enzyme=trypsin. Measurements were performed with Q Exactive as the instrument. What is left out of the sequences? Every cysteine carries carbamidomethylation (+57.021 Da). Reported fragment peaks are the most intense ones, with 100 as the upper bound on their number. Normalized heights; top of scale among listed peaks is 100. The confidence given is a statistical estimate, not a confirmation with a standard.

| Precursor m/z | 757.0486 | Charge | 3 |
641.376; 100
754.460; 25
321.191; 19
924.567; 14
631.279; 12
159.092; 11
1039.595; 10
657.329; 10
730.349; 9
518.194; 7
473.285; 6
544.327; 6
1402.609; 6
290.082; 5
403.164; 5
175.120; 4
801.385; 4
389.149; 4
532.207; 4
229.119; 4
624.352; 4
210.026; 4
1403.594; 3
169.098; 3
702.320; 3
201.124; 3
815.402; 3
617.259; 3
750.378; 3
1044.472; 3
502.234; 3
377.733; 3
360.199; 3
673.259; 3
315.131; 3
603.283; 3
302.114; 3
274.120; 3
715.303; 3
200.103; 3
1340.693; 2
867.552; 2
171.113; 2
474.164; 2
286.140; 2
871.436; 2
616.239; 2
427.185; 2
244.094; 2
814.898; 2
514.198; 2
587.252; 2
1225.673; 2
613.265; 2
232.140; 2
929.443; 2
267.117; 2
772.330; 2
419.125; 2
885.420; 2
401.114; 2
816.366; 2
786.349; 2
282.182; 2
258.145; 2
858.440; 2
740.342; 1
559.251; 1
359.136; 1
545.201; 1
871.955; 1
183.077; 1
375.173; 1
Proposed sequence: VECEIVAQDWDGIIPALQGR
Match probability: 99%
Chemical formula: C99H157N27O32S
Error: +1.4 ppm
Share of listed intensity explained: 83%
Cleavages seen: 18 of 19
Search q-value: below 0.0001
Neutral mass: 2268.124 Da
Fragment assignments: 175.120 = y1, 232.140 = y2, 360.199 = y3, 473.285 = y4, 544.327 = y5, 641.376 = y6, 321.191 = y6++, 754.460 = y7, 377.733 = y7++, 867.552 = y8, 924.567 = y9, 1039.595 = y10, 1225.673 = y11, 1340.693 = y12, 229.119 = b2, 389.149 = b3, 518.194 = b4, 631.279 = b5, 730.349 = b6, 801.385 = b7, 929.443 = b8, 1044.472 = b9, 1402.609 = b12, 624.352 = y6-NH3, 613.265 = b5-H2O, 201.124 = a2, 603.283 = a5, 169.098 = internal PA, 171.113 = internal VA, 200.103 = internal AQ, 244.094 = internal QD, 274.120 = internal DW-CO, 282.182 = internal IPA, 286.140 = internal DGI, 290.082 = internal EC, 302.114 = internal DW, 315.131 = internal AQD, 359.136 = internal WDG, 401.114 = internal ECE-H2O, 403.164 = internal CEI, 419.125 = internal ECE, 474.164 = internal DWDG, 502.234 = internal CEIV, 532.207 = internal ECEI, 545.201 = internal QDWD, 159.092 = imm(W)